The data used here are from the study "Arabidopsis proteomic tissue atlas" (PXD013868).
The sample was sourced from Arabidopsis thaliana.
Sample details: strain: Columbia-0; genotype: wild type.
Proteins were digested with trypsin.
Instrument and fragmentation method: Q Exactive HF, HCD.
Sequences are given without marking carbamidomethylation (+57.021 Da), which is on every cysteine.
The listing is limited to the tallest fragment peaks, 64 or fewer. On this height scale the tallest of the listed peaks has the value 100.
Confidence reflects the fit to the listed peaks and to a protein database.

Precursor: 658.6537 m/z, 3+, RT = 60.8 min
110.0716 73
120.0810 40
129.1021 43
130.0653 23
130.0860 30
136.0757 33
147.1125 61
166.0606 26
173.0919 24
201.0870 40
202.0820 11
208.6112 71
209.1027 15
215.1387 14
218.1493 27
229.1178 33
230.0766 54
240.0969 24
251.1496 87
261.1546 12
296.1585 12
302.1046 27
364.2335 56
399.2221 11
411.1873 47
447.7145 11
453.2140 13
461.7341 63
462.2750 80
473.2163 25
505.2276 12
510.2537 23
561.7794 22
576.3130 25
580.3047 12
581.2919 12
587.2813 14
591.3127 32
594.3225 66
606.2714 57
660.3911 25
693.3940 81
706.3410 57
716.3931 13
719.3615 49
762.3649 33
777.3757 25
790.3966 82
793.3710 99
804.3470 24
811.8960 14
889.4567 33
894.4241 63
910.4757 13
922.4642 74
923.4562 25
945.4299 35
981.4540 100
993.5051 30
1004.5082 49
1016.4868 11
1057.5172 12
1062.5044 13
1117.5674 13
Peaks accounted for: y1 (147.1125), y2 (218.1493), y4 (462.2750), y5 (591.3127), y5++ (296.1585), y6 (706.3410), y7 (793.3710), y8 (894.4241), y8++ (447.7145), y9 (981.4540), b2 (251.1496), b3 (364.2335), b5 (594.3225), b6 (693.3940), b8 (922.4642), b8++ (461.7341), b9 (993.5051), y1-H2O (129.1021), y1-NH3 (130.0860), b5-H2O (576.3130), b7-NH3 (790.3966), b8-NH3++ (453.2140), b10-H2O (1062.5044), int(ND-CO) (202.0820), int(IT) (215.1387), int(EV) (229.1178), int(ND) (230.0766), immonium H (110.0716), immonium F (120.0810)
Peptide: IHITEVNDASTSDEPFAK [99%]
Mods: none; Formula: C85H132N22O32; Calculated monoisotopic mass: 1972.9378 Da; Precursor error: +0.7 ppm; Cleavages seen: 13 of 17; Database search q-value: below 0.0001; Measured neutral mass: 1972.939 Da; Order taken from the database: I1-H2, T4-E5, N7-D8, P15-F16